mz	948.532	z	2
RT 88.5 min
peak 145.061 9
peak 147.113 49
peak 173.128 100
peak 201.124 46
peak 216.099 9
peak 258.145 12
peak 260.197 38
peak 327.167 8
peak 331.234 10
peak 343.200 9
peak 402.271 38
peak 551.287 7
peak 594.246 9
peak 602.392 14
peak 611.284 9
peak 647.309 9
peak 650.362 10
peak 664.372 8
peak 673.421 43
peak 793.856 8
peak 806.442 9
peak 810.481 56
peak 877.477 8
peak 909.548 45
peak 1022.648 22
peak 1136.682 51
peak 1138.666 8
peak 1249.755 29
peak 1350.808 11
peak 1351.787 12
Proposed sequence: SLGSSNTINIVHATVAALK (prob. 0.99)
Mods: none
Calculated monoisotopic mass: 1895.0476 Da
Explained intensity: 87%
Cleavages seen: 14 of 18
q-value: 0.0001
Measured neutral mass: 1895.049 Da
Order taken from the database: S1-L2, S4-N6, T14-V15
What each peak is:
peak 145.061 9 [int(GS)]
peak 147.113 49 [y1]
peak 173.128 100 [a2]
peak 201.124 46 [b2]
peak 216.099 9 [int(NT)]
peak 258.145 12 [b3]
peak 260.197 38 [y2]
peak 327.167 8 [b4-H2O]
peak 331.234 10 [y3]
peak 343.200 9 [int(ATVA)]
peak 402.271 38 [y4]
peak 551.287 7 [?]
peak 594.246 9 [?]
peak 602.392 14 [y6]
peak 611.284 9 [?]
peak 647.309 9 [b7]
peak 650.362 10 [?]
peak 664.372 8 [?]
peak 673.421 43 [y7]
peak 793.856 8 [?]
peak 806.442 9 [?]
peak 810.481 56 [y8]
peak 877.477 8 [?]
peak 909.548 45 [y9]
peak 1022.648 22 [y10]
peak 1136.682 51 [y11]
peak 1138.666 8 [?]
peak 1249.755 29 [y12]
peak 1350.808 11 [y13]
peak 1351.787 12 [?]

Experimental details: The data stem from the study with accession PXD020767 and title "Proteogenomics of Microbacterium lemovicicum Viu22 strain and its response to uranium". Species of origin: Microbacterium sp. LEw-1055. The sample: strain: Viu22. Digestion protease: trypsin. The data come from Q Exactive HF.